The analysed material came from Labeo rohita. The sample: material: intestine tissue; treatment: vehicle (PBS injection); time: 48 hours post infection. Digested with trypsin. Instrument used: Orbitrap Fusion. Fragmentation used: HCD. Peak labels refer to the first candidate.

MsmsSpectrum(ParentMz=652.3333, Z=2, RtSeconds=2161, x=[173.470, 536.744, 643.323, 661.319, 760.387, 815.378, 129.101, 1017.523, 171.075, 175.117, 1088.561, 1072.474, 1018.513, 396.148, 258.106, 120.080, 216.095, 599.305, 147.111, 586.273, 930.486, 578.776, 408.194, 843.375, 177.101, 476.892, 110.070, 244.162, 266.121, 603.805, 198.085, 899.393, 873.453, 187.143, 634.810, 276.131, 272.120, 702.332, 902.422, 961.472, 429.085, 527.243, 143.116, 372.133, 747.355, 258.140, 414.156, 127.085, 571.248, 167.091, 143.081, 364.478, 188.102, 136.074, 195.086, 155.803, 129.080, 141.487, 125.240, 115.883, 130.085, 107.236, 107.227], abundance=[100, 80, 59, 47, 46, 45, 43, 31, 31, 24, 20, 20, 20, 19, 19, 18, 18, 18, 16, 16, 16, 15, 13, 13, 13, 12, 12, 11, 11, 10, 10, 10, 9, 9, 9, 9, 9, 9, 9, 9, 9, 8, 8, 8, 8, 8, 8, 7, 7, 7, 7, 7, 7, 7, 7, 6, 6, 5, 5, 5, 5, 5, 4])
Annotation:
175.12 → y1
188.10 → a2
198.09 → b2-H2O
216.10 → b2
258.14 → internal-SGL
414.16 → b5-NH3
527.24 → b6-NH3
643.32 → p-H2O 2+
661.32 → y6
760.39 → y7
930.49 → y9
1017.52 → y10
1088.56 → y11
Match: QSASGLVGQETAR
Est. probability: 99%
Mods: none
Formula: C52H90N18O21
Theoretical neutral mass: 1302.6528 Da
Backbone bonds with an ion: 6 of 12
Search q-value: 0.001
From protein: RuvB-like helicase (ROHU_013238, A0A498L6Q9)
Taxon: Labeo rohita
Observed mass: 1302.652 Da
Order not fixed by the main ion series: Q1-S2, G5-L6, G8-A12